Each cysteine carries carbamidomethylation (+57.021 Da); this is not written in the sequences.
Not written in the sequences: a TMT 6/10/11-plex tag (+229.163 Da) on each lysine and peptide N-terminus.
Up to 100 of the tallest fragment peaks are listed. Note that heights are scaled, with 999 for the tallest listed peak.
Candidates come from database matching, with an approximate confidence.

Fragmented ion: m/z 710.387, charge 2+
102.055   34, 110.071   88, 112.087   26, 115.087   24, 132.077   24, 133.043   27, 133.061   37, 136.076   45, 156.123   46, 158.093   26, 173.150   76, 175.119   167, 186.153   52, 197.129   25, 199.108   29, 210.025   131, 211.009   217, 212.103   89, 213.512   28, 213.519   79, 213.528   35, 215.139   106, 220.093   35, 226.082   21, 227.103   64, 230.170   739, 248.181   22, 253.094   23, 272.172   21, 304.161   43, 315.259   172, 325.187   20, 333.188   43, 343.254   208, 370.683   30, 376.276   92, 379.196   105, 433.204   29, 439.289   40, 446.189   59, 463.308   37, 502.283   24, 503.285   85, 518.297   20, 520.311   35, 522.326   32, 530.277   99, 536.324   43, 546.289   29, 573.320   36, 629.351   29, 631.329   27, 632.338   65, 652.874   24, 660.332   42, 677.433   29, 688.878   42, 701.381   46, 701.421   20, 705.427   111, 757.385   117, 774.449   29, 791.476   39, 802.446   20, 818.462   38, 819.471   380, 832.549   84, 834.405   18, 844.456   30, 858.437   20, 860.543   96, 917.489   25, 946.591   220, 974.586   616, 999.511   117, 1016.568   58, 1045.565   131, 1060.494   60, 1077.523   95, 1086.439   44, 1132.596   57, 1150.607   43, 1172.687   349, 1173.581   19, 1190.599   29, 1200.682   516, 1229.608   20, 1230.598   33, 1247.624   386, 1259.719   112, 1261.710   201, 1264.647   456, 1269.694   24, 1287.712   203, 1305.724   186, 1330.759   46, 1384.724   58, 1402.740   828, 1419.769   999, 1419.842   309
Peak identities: 133.06 -> y1+, 220.09 -> y2+, 446.19 -> y4+, 917.49 -> y6+, 1077.52 -> y7+, 343.25 -> b1+, 503.29 -> b2+, 860.54 -> b3+, 974.59 -> b4+, 536.32 -> b5++, 1200.68 -> b6+, 1287.71 -> b7+, 1060.49 -> y7-NH3+, 1269.69 -> b7-H2O+, 315.26 -> a1+, 832.55 -> a3+, 946.59 -> a4+, 1172.69 -> a6+, 1259.72 -> a7+, 701.38 -> parent-H2O++, 1419.77 -> parent+, 632.34 -> CKN internal, 102.06 -> E immonium, 133.04 -> C(cam) immonium, 230.17 -> cleaved tag
Peptide: ICKNPESN
ID confidence: almost certain, 98%
Modifications: only the fixed ones
Calculated mass: 1418.7593 Da
Stretches of unproven order: none

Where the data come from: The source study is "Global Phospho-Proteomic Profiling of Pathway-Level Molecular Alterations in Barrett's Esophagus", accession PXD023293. The specimen is from Homo sapiens. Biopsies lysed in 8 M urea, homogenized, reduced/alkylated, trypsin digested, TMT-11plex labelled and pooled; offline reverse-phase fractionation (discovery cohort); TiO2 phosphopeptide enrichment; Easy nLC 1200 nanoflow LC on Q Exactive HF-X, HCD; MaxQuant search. Recorded for this sample: material: esophageal biopsy; multiplexed: Barrett's esophagus, paired adjacent normal and non-Barrett's control biopsies. The proteins underwent trypsin digestion. Acquisition was done on Q Exactive HF-X. Charge deconvolution was applied to those fragments whose charge was readable.